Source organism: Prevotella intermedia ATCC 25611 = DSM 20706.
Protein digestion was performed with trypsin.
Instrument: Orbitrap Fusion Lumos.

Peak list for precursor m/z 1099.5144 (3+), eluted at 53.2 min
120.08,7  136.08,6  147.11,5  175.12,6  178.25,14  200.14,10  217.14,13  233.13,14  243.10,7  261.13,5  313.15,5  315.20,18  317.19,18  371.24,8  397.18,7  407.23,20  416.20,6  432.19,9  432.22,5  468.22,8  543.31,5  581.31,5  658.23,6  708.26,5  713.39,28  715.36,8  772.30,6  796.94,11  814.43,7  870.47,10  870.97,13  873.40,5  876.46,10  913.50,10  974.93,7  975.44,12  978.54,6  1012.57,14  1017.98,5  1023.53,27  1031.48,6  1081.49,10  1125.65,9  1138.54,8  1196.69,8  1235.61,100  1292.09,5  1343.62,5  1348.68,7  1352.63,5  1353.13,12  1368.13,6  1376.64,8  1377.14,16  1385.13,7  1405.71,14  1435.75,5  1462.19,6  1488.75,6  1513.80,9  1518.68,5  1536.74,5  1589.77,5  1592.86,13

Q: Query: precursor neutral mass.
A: 3295.521 Da, found by subtracting 1.00728 from the m/z and multiplying the difference by 3.

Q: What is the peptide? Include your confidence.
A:
1. M[Oxidation]INGIGLFC[Carbamidomethyl]HEFSHTMGLPDFYPIADAAR (confident, 99%)

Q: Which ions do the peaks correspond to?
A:
- 120.08: imm. F
- 136.08: imm. Y
- 175.12: y1+
- 233.13: a2+
- 261.13: b2+
- 317.19: y3+
- 432.19: b4+
- 432.22: y4+
- 713.39: y7+
- 876.46: y8+
- 974.93: b17++
- 975.44: b17++ M+1
- 1023.53: y9+
- 1031.48: b18++
- 1138.54: y10+
- 1235.61: y11+
- 1348.68: y12+
- 1368.13: y24-NH3++
- 1376.64: y24++
- 1377.14: y24++ M+1
- 1405.71: y13+
- 1536.74: y14+

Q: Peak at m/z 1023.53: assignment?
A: The signal at m/z 1023.53 corresponds to y9+, namely the last 9 residues (FYPIADAAR), charge 1+.

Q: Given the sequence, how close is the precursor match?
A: Calc. m/z 1099.5157, error -1.2 ppm.